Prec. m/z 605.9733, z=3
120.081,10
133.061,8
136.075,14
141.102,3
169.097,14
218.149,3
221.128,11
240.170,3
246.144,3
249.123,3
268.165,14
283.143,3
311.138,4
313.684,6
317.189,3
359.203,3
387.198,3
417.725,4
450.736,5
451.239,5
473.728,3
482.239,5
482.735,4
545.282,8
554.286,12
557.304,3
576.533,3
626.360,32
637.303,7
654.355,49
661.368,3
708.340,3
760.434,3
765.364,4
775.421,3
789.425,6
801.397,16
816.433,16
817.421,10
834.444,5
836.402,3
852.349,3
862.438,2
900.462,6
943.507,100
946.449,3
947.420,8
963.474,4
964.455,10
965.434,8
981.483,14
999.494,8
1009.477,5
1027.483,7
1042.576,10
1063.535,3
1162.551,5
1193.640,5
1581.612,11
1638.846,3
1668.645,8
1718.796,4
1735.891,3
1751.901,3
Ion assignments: none
Best candidate: no confident match

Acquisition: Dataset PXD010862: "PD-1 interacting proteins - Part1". The sample material stems from Mus musculus. The sample: material: CD4+ effector T cells; extract: Strep-Tactin affinity purification of PD-1 complexes. enzyme=trypsin. The mass spectrometer used for acquisition was Orbitrap Fusion Lumos. Peaks come from MaxQuant's processed lists, in which most multiply charged fragments are given as 1+.